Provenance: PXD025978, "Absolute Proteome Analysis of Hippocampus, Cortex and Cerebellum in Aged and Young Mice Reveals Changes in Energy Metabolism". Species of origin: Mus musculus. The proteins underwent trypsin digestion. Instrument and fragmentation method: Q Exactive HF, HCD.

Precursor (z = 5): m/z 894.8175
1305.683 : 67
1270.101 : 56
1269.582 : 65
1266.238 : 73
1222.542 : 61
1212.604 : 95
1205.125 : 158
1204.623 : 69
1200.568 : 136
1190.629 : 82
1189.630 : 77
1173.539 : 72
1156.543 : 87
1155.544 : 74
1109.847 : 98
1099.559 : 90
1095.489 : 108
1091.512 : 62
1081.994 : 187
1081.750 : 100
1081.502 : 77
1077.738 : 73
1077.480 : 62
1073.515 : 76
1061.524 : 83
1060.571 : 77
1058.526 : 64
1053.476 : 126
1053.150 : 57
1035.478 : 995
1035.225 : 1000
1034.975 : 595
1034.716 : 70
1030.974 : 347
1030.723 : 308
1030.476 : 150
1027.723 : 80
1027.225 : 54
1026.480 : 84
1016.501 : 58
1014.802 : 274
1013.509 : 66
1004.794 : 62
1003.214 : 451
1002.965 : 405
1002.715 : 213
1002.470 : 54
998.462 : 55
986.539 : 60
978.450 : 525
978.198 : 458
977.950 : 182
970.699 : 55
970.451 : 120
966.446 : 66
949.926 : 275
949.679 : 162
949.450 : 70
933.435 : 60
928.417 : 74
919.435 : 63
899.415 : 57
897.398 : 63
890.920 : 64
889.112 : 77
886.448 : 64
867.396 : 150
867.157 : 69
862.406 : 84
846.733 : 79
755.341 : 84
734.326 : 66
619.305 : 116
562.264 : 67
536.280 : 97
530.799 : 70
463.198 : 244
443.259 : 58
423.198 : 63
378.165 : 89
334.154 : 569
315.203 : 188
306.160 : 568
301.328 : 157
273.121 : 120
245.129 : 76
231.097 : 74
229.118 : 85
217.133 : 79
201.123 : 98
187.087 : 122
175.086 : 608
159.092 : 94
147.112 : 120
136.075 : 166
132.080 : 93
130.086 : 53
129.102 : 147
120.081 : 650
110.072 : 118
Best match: FWEVISDEHGIDPTGSYHGDSDLQLERINVYYN[Deamidated]EATGNK
Est. probability: 75%
Also possible: FWEVISDEHGIDPTGSYHGDSDLQLERINVYYNEATGN[Deamidated]K (10%)
Same sequence; the site is what is uncertain.
Protein's organism: Mus musculus
Peak assignments under the best match:
immonium H: 110.072
immonium F: 120.081
y1-H2O: 129.102
y1-NH3: 130.086
immonium Y: 136.075
y1: 147.112
immonium W: 159.092
internal TGN: 273.121
a2: 306.160
b2: 334.154
internal HGID: 423.198
b3: 463.198
b4: 562.264
y6: 619.305
y7: 734.326
y8: 897.398
y17²⁺: 1013.509
y27³⁺: 1014.802
y28³⁺: 1053.150
y28³⁺ iso1: 1053.476
y30³⁺: 1109.847
y31³⁺: 1155.544
y21²⁺: 1200.568